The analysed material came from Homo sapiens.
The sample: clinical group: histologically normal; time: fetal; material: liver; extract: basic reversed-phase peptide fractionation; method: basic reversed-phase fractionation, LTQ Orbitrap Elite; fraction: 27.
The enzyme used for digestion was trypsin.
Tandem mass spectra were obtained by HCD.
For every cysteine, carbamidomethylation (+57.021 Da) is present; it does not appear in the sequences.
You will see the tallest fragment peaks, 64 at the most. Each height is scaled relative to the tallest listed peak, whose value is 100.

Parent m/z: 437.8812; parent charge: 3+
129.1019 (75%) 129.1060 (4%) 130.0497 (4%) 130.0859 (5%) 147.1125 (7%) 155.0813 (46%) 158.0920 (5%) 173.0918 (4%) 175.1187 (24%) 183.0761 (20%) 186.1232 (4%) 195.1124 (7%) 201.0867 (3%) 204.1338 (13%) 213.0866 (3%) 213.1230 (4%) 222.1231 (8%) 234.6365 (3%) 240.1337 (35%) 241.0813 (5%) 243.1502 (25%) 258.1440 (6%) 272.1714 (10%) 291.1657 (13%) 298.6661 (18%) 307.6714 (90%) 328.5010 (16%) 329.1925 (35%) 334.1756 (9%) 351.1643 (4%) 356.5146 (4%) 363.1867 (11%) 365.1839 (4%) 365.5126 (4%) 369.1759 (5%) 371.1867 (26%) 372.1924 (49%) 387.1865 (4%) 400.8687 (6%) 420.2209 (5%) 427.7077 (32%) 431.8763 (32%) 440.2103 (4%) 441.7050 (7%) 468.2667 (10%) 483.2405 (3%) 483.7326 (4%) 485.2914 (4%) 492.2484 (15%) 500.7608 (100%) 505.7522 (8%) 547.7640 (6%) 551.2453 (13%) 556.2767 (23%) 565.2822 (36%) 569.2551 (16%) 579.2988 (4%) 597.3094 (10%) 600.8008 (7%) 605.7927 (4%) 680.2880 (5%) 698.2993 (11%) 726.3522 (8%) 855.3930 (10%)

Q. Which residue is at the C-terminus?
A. The residue is arginine (R).

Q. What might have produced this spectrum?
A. [Gln->pyro-Glu]-QAEKEEERGPR (prob. 0.99)

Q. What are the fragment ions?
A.
a2	155.0813
y1-NH3	158.0920
internal AE-CO	173.0918
y1	175.1187
b2	183.0761
internal AE	201.0867
y4-NH3^2+	234.6365
internal EK-H2O	240.1337
y4^2+	243.1502
internal EK	258.1440
y2	272.1714
y5-H2O^2+	298.6661
y5^2+	307.6714
y3	329.1925
y8^3+	334.1756
y6-H2O^2+	363.1867
internal EKE-H2O	369.1759
y6^2+	372.1924
internal EKE	387.1865
y10^3+	400.8687
y7-H2O^2+	427.7077
precursor-H2O^3+	431.8763
b4	440.2103
y4-NH3	468.2667
y4	485.2914
y8-NH3^2+	492.2484
y8^2+	500.7608
b5-H2O	551.2453
y9-H2O^2+	556.2767
y9^2+	565.2822
b5	569.2551
y5-NH3	597.3094
y10^2+	600.8008
b6-H2O	680.2880
b6	698.2993
y6-NH3	726.3522
y7-NH3	855.3930